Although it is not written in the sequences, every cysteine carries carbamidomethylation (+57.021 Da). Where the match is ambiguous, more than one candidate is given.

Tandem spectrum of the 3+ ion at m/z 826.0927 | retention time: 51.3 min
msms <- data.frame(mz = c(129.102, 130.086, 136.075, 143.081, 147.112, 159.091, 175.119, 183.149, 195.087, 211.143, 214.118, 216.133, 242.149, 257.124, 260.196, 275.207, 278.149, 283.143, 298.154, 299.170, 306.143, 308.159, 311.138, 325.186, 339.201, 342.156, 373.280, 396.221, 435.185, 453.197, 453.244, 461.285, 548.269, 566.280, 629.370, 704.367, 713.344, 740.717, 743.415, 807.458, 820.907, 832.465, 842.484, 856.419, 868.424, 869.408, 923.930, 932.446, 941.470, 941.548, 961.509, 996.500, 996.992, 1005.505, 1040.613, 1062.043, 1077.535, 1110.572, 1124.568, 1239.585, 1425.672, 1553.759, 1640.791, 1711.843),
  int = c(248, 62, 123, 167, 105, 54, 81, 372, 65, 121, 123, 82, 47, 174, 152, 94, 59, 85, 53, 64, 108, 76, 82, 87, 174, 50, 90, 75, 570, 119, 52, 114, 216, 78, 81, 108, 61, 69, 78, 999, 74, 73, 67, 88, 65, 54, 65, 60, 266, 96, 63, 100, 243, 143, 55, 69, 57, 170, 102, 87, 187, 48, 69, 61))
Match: [+43.0058]-VNPIQGLASKWDYEKNEWKK
Match probability: 99%
Mods: carbamylation on the N-terminus
Molecular formula: C113H170N30O33
Monoisotopic mass: 2475.2547 Da
Cleavages seen: 17 of 19
Protein match: Cytochrome c oxidase subunit 4 isoform 1, mitochondrial (COX4I1, P13073)
Organism: Homo sapiens
Residues whose order the peaks leave open: G6-L7, N16-E17
Assignments: y_15 2+ 941.47, y_1-H2O 129.10, y_16-NH3 2+ 996.99, y_10 1425.67, b_2 257.12, internal-PIQ 339.20, y_18 2+ 1110.57, b_1 143.08, y_16 2+ 1005.51, imm(Y) 136.08, y_3 461.29, y_5 704.37, y_1 147.11, y_8 1124.57, y_16-H2O 2+ 996.50, y_2 275.21, y_13 2+ 856.42, internal-NPI 325.19, y_9 1239.59, internal-PIQG 396.22, y_12 2+ 820.91, y_6 832.47, y_17 2+ 1062.04, y_12 1640.79, y_18 3+ 740.72, internal-IQG 299.17, y_7 961.51, y_1-NH3 130.09, y_10 2+ 713.34, y_13 1711.84, imm(W) 159.09, internal-NPIQ 453.24, y_11 1553.76, internal-GLA 242.15

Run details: Source species: Homo sapiens. Sample conditions: clinical group: histologically normal; time: fetal; material: testis; extract: basic reversed-phase peptide fractionation; method: basic reversed-phase fractionation, LTQ Orbitrap Elite; fraction: 21. The digestion used trypsin. Ions fragmented via HCD.